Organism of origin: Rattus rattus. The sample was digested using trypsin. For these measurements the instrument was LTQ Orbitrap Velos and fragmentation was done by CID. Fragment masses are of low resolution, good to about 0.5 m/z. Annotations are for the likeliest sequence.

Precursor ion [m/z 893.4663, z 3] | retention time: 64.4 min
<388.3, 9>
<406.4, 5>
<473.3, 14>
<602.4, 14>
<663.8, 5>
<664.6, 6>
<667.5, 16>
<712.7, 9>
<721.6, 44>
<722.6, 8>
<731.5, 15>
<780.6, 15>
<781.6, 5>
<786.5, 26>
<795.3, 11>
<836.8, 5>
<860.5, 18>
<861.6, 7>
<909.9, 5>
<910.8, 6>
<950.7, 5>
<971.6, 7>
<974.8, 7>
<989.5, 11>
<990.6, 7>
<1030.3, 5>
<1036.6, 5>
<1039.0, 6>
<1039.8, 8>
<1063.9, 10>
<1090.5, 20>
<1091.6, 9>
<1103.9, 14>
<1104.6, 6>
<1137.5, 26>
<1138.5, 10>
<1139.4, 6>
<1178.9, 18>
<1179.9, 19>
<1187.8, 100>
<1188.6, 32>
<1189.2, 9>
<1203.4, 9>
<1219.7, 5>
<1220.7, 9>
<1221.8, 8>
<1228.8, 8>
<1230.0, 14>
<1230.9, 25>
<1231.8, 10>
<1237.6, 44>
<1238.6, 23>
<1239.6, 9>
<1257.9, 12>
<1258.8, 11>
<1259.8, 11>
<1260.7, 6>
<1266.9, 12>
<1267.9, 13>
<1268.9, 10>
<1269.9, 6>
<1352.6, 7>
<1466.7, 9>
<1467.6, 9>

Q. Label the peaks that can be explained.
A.
y4: 473.3
y5 +E: 602.4
y6 +E: 731.5
y7 +E: 860.5
y8 +E: 989.5
y9 +T: 1090.5
y10 +F: 1237.6
y11 +D: 1352.6
y12 +N: 1466.7
y15++ +NIK(+304.21): 1063.9
y16++ +F: 1137.5
b1 +(+304.21)-T: 406.4
b3 +FN: 667.5
b4 +I: 780.6
b7++ +K(+304.21)ND: 721.6
b8++ +F: 795.3
b10++ +TE: 909.9
b11++ +E: 974.8
b12++ +E: 1039.0
b13++ +E: 1103.9
b15++ +AQ: 1203.4
y8-H2O: 971.6
y10-H2O: 1219.7
b12-H2O++: 1030.3
b4 M+1: 781.6
y7 M+1: 861.6
y8 M+1: 990.6
y9 M+1: 1091.6
y10 M+1: 1238.6
y12 M+1: 1467.6

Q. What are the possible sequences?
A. {"(+304.21)-TFNIK(+304.21)NDFTEEEEAQVR": "99%"}

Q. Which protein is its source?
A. S-phase kinase-associated protein 1 (Skp1, Q6PEC4, Rattus norvegicus), residues 138 to 154.

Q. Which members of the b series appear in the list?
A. b1, b3, b4, b7, b8, b10, b11, b12, b13 and b15.

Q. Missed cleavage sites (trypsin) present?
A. The peptide has 1, after K5.

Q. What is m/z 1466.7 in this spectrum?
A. Peak at m/z 1466.7, assigned y12: the last 12 residues (NDFTEEEEAQVR), charge 1+.